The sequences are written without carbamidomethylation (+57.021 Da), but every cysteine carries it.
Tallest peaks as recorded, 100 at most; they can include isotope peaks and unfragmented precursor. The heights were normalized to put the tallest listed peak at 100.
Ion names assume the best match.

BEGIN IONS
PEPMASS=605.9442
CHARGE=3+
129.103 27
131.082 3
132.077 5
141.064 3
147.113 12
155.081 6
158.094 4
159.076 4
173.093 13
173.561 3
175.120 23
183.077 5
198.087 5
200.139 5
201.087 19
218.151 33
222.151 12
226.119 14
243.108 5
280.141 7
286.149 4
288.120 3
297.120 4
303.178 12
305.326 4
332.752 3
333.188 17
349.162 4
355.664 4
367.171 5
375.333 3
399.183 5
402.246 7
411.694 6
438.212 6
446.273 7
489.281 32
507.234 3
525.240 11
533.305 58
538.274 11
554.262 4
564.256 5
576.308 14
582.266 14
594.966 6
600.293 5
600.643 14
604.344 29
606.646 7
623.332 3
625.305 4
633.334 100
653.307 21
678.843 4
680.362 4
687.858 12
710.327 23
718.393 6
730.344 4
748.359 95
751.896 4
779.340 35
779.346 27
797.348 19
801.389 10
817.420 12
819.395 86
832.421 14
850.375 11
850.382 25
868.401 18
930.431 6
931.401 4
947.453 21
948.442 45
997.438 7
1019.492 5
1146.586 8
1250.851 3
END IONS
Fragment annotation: 633.334 is y6 | 748.359 is y7 | 819.395 is y8 | 948.442 is y9 | 489.281 is y4 | 779.346 is b10-H2O | 850.382 is b11-H2O | 710.327 is b9 | 175.120 is y1 | 653.307 is b8 | 201.087 is internal AE | 797.348 is b10 | 868.401 is b11 | 582.266 is b7 | 576.308 is y5 | 173.093 is internal AE-CO | 303.178 is y2 | 525.240 is b6 | 801.389 is y8-H2O | 280.141 is b3 | 402.246 is y3 | 997.438 is b12 | 438.212 is b5 | 930.431 is y9-H2O | 367.171 is b4 | 564.256 is b7-H2O | 1019.492 is y10 | 183.077 is internal AE-H2O | 399.183 is b10²⁺ | 286.149 is y2-NH3 | 625.305 is a8 | 730.344 is y7-H2O | 158.094 is y1-NH3 | 931.401 is y9-NH3 | 355.664 is b9²⁺ | 159.076 is internal SA | 349.162 is b4-H2O | 131.082 is internal SA-CO | 288.120 is internal SAE | 507.234 is b6-H2O
First choice: AAHSASGAGSAEADGSSVQR
ID confidence: 0.99
Other candidates: n/a
Mods: none | Chemical formula: C70H114N26O31 | Calculated mass: 1814.8143 Da | Bond coverage: 17 of 19 | From protein: Eukaryotic translation initiation factor 3 subunit A (TIF32, A0A2J8DT56) | Residues: 528-547 | Species: Verticillium dahliae | Measured neutral mass: 1814.811 Da

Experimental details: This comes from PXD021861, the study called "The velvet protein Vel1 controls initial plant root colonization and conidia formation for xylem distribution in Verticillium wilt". Source species: Verticillium dahliae JR2. Sample details: strain: JR2; material: mycelium; medium: potato dextrose medium; time: 72 h growth; extract: GFP-Trap affinity pull-down. Protease used: trypsin. Measured on Q Exactive HF. Note that fragments of known charge are reported as if singly charged.